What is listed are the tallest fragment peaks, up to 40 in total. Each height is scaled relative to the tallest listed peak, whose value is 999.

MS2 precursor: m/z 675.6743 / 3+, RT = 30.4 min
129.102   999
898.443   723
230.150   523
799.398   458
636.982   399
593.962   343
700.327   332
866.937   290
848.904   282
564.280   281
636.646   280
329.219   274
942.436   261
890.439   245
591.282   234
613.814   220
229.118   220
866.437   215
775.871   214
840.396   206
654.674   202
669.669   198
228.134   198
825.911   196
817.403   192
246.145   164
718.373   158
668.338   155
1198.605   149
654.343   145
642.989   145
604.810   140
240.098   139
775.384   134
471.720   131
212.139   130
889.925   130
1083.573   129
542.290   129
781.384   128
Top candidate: TKVM(ox)DVHDGKVVSTHEQV (prob. 99%)
Formula: C85H141N25O30S | Calculated monoisotopic mass: 2023.9997 Da | Precursor mass error: +0.7 ppm | Share of listed intensity explained: 71% | Cleavages seen: 12 of 17 | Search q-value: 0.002 | Source protein: Keratin, type I cytoskeletal 14 (KRT14, P02533) | Residues: 450-467 | Organism: Homo sapiens | Precursor neutral mass: 2024.001 Da | Order not shown by the fragments: T1-K2, G9-K10, S13-H15, Q17-V18
Peaks accounted for:
129.102   999 (?)
898.443   723 (y16++)
230.150   523 (b2+)
799.398   458 (y7+)
636.982   399 (?)
593.962   343 (?)
700.327   332 (y6+)
866.937   290 (y16-CH4SO++ isotope)
848.904   282 (y15++)
564.280   281 (b10++)
636.646   280 (?)
329.219   274 (b3+)
942.436   261 (b8+)
890.439   245 (b16++)
591.282   234 (b5+)
613.814   220 (b11++)
229.118   220 (y2-NH3+)
866.437   215 (y16-CH4SO++)
775.871   214 (?)
840.396   206 (y15-NH3++)
654.674   202 (?)
669.669   198 (p-H2O+++)
228.134   198 (y2-H2O+)
825.911   196 (b15++)
817.403   192 (b15-NH3++)
246.145   164 (y2+)
718.373   158 (?)
668.338   155 (y12++)
1198.605   149 (y11+)
654.343   145 (b12-H2O++)
642.989   145 (?)
604.810   140 (b11-H2O++)
240.098   139 (?)
775.384   134 (y14++)
471.720   131 (b8++)
212.139   130 (b2-H2O+)
889.925   130 (y16-NH3++)
1083.573   129 (y10+)
542.290   129 (y10++)
781.384   128 (y7-H2O+)

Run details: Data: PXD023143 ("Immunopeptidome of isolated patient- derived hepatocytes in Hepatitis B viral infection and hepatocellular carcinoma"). Biological source: Homo sapiens. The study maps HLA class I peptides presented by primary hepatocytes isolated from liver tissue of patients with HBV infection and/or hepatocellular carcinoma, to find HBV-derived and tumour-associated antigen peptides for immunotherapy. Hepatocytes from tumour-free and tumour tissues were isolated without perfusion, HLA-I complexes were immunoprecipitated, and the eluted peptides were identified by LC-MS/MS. Recorded for this sample: extract: HLA-I bound peptides (immunoprecipitation). The peptides under study were measured in the absence of a protease digestion step. Data were collected with HCD fragmentation on Orbitrap Fusion Lumos.